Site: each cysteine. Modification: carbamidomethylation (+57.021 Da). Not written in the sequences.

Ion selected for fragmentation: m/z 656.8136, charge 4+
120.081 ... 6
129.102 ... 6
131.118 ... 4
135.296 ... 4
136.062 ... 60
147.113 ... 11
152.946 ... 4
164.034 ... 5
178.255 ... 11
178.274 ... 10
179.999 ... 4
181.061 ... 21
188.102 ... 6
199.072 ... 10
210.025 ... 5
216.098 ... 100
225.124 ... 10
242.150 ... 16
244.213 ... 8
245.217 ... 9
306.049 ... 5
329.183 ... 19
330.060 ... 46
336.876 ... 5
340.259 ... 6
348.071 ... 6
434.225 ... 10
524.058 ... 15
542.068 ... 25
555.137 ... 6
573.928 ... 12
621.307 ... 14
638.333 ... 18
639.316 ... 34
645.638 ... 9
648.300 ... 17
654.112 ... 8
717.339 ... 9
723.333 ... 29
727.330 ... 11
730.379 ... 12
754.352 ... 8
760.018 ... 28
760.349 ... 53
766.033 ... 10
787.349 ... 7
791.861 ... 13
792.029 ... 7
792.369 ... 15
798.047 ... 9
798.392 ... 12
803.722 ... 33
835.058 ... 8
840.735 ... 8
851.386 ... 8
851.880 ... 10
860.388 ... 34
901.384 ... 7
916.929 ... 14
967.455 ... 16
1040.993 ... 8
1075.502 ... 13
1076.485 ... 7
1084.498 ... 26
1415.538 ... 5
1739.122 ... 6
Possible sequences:
1. SQLQSFTIHEDAVEGDHSGHSSKK	almost certain, 99%
Theoretical neutral mass: 2623.2263 Da
Mass error: -0.4 ppm
Intensity explained: 45%
Backbone bonds with an ion: 12 of 23
Measured neutral mass: 2623.225 Da
Peak labels: 147.113 y1+ | 730.379 y7+ | 434.225 y8++ | 727.330 y14++ | 791.861 y15++ | 860.388 y16++ | 573.928 y16+++ | 916.929 y17++ | 967.455 y18++ | 1040.993 y19++ | 1084.498 y20++ | 723.333 y20+++ | 766.033 y21+++ | 803.722 y22+++ | 216.098 b2+ | 329.183 b3+ | 129.102 y1-H2O+ | 851.386 y16-H2O++ | 851.880 y16-NH3++ | 1075.502 y20-H2O++ | 199.072 b2-NH3+ | 188.102 a2+ | 242.150 internal QL | 120.081 immonium F | 792.369 y15++ isotope

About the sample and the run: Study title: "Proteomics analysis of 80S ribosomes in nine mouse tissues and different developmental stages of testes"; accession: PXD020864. Sample organism: Mus musculus. Sample details: material: kidney; time: adult; extract: 80S ribosome (monosome) proteins. Digested with trypsin. Instrument: Orbitrap Fusion Lumos; fragmentation: HCD.